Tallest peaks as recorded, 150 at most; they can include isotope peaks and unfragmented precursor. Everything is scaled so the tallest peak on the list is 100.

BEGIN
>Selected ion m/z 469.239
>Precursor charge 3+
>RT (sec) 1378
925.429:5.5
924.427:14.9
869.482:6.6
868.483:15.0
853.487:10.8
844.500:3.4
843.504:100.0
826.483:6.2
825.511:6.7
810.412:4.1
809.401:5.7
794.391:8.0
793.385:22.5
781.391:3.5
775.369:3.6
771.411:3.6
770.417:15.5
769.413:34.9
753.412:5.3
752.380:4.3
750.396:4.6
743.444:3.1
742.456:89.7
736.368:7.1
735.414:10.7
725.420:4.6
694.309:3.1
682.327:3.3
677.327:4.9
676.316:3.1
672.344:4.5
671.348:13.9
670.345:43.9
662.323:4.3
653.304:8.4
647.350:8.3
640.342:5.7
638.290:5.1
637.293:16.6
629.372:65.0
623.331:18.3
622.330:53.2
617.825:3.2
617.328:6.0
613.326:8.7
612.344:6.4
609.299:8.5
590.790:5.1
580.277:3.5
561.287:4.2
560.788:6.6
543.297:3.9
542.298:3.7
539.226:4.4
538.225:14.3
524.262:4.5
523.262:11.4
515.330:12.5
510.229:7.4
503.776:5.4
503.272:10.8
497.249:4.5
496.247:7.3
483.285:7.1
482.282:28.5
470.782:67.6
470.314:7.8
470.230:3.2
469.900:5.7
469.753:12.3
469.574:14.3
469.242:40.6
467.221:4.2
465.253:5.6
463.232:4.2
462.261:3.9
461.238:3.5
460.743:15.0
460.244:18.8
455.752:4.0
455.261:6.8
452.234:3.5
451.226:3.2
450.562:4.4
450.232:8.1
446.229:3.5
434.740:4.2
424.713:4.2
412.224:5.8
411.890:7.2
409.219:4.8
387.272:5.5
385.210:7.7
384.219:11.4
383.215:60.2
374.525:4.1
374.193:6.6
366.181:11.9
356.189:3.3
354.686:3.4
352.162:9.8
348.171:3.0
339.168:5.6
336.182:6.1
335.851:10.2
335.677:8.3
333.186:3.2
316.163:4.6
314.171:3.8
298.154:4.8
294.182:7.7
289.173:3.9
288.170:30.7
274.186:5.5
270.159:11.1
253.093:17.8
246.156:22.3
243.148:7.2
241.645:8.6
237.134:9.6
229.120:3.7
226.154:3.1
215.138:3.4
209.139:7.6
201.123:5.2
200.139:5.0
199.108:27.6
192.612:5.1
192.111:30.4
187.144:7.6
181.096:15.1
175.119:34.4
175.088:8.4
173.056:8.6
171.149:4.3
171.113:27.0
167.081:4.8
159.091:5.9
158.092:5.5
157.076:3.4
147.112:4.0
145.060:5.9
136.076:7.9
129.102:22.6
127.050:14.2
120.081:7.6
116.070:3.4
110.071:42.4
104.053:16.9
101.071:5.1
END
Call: GDLDHVVGMVHAR - firm, 99%
Matched intensity: 38%
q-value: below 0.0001
Protein match: HlyC/CorC family transporter (Amuc_0380, B2UNA7)
Species: Akkermansia muciniphila
Neutral mass: 1404.695 Da
Peak assignments:
- immonium M, 104.053
- immonium H, 110.071
- a2, 145.060
- y1-NH3, 158.092
- b2, 173.056
- y1, 175.119
- y3²⁺, 192.111
- y3²⁺ iso1, 192.612
- y4²⁺, 241.645
- y2, 246.156
- y6²⁺, 335.677
- int. DHV, 352.162
- y10³⁺, 374.193
- y10³⁺ iso1, 374.525
- y3, 383.215
- y3 iso1, 384.219
- y7²⁺, 385.210
- y11³⁺, 411.890
- y11³⁺ iso1, 412.224
- y8²⁺, 434.740
- y12³⁺, 450.232
- y12³⁺ iso1, 450.562
- int. DHVV, 451.226
- parent-H2O³⁺, 463.232
- y4-NH3, 465.253
- y4, 482.282
- y4 iso1, 483.285
- y9²⁺, 503.272
- y9²⁺ iso1, 503.776
- a5, 510.229
- b5, 538.225
- b5 iso1, 539.226
- y10²⁺, 560.788
- y10²⁺ iso1, 561.287
- a6, 609.299
- y5, 613.326
- y11²⁺, 617.328
- y11²⁺ iso1, 617.825
- b6, 637.293
- y6, 670.345
- y6 iso1, 671.348
- b7, 736.368
- y7-NH3, 752.380
- y7, 769.413
- y7 iso1, 770.417
- b8-H2O, 775.369
- b8, 793.385
- b8 iso1, 794.391
- y8, 868.483
- y8 iso1, 869.482
- b9, 924.427
- b9 iso1, 925.429

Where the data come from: The analysed material came from Akkermansia muciniphila ATCC BAA-835. Recorded for this sample: strain: MucT (ATCC BAA-835); material: cells; medium: basal medium; treatment: vehicle control; time: 12 h. Peptides were produced with trypsin as the protease. The mass spectrometer used was Orbitrap Exploris 480, with HCD as the fragmentation method.